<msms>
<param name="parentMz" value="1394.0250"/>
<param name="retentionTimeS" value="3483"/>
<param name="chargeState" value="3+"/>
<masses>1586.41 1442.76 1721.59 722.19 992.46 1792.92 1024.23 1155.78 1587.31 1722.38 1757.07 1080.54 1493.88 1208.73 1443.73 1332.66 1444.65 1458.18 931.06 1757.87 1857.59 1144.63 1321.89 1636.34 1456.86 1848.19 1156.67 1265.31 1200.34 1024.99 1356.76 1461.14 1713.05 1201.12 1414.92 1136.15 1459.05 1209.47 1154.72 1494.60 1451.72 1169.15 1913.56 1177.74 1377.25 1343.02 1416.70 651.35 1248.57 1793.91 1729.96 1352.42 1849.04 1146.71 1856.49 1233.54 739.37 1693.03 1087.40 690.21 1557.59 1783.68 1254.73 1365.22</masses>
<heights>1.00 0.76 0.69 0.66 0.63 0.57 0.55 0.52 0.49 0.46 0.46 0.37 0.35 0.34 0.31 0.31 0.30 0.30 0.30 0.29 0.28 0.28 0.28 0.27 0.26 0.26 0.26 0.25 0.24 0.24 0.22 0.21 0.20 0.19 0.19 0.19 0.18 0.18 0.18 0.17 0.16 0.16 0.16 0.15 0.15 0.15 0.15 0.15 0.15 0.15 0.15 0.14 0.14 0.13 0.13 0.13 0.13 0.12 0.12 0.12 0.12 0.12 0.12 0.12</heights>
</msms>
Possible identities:
  QNLLQAAGNVGQASGELLQQIGESDTDPHFQDVLM[Oxidation]QLAK [good]
Modifications: oxidation on M35
Calculated mass: 4179.0543 Da
Bonds covered: 15 of 38
Protein match: Talin 1 (TLN1, A0A9L0T6A2)
Species: Equus caballus
Peak identities:
| m/z | ion |
|---|---|
| 1442.76 | y12 |
| 931.06 | y16++ |
| 1024.23 | y18++ |
| 1080.54 | y19++ |
| 1144.63 | y20++ |
| 1265.31 | y22++ |
| 1321.89 | y23++ |
| 1414.92 | y25++ |
| 1458.18 | y26++ |
| 1493.88 | y27++ |
| 1586.41 | y29++ |
| 1693.03 | y31++ |
| 1721.59 | y32++ |
| 1757.07 | y33++ |
| 1856.49 | y35++ |
| 739.37 | b7 |
| 1377.25 | y24-H2O++ |
| 651.35 | b6-NH3 |
| 992.46 | b10-NH3 |
| 1248.57 | b13-NH3 |
| 1208.73 | y10 or y21++ |
| 1557.59 | y13 or y28++ |
| 1443.73 | y12 M+1 |

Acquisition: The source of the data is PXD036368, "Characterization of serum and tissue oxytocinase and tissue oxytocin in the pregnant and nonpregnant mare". Sample: Equus caballus. The protease here was trypsin. Source instrument: Orbitrap Fusion. Expect fragment mass errors of up to 0.5 m/z.